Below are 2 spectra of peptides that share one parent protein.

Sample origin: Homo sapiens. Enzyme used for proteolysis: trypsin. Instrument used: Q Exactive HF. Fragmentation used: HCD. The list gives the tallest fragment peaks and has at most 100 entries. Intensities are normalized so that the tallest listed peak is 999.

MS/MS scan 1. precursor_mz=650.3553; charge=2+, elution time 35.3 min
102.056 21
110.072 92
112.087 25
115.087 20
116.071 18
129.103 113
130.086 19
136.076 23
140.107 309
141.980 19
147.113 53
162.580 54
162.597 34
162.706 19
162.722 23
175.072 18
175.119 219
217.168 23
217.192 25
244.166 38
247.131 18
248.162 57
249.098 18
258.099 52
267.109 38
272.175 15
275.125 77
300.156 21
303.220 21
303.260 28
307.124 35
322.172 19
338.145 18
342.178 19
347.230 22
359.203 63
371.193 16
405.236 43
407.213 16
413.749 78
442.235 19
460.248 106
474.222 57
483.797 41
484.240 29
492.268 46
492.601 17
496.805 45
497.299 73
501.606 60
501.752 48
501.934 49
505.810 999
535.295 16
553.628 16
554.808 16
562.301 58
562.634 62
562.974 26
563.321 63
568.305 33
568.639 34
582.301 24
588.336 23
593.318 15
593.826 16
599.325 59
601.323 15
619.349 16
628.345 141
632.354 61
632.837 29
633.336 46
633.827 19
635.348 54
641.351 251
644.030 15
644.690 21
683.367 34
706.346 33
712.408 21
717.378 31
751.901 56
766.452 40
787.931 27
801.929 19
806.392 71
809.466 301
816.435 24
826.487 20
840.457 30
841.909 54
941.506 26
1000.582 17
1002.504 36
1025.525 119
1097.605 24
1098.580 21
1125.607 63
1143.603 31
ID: SSDK(prop)PIRTPSR, probable
Explained peaks:
  112.087 immonium R-NH3
  175.072 b2+
  175.119 y1+
  300.156 internal DK(prop)
  342.178 y3-NH3+
  359.203 y3+
  405.236 y7-NH3++
  413.749 y7++
  442.235 y4-H2O+
  460.248 y4+
  474.222 b4+
  484.240 internal SDK(prop)P
  496.805 y8-H2O++
  497.299 y8-NH3++
  505.810 y8++
  554.808 y9-NH3++
  563.321 y9++
  599.325 y5-NH3+
  641.351 parent-H2O++
  712.408 y6-NH3+
  809.466 y7-NH3+
  826.487 y7+
  840.457 b7+
  941.506 b8+

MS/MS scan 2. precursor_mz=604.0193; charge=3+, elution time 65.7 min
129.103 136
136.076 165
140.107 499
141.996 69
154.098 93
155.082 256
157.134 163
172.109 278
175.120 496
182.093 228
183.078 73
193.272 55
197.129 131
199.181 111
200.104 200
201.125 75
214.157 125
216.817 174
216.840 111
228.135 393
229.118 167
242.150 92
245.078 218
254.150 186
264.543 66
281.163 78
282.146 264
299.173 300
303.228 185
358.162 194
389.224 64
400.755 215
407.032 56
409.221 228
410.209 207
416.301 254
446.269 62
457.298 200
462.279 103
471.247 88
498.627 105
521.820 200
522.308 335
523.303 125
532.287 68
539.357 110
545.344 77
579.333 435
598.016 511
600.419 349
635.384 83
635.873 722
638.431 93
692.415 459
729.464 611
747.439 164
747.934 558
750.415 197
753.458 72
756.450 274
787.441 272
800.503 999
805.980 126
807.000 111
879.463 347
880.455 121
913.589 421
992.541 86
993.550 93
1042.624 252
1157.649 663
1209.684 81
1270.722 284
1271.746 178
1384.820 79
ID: QAVQILDELAEK(prop)LKR, probable
Explained peaks:
  172.109 a2+
  175.120 y1+
  182.093 b2-H2O+
  183.078 b2-NH3+
  200.104 b2+
  201.125 internal LD-CO
  214.157 internal QI-CO
  228.135 internal VQ
  229.118 internal LD
  242.150 internal QI
  245.078 internal DE
  281.163 b3-H2O+
  282.146 b3-NH3+
  299.173 b3+
  358.162 internal LDE
  400.755 y6++
  409.221 b4-H2O+
  410.209 b4-NH3+
  416.301 y3+
  457.298 y7++
  471.247 internal ILDE
  521.820 y8++
  522.308 b5-H2O+
  579.333 y9++
  598.016 parent-H2O+++
  600.419 y4+
  635.384 b6-H2O+
  635.873 y10++
  692.415 y11++
  729.464 y5+
  747.439 y12-H2O++
  747.934 y12-NH3++
  750.415 b7-H2O+
  756.450 y12++
  800.503 y6+
  805.980 y13++
  879.463 b8-H2O+
  880.455 b8-NH3+
  913.589 y7+
  992.541 b9-H2O+
  993.550 b9-H2O+ M+1
  1042.624 y8+
  1157.649 y9+
  1270.722 y10+

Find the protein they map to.
Endophilin-A2 (SH3GL1, Q99961).

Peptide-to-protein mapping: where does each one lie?
QAVQILDELAEKLKR (228-242), SSDKPIRTPSR (291-301).

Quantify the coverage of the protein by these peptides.
26 of 368 amino acid residues (7%).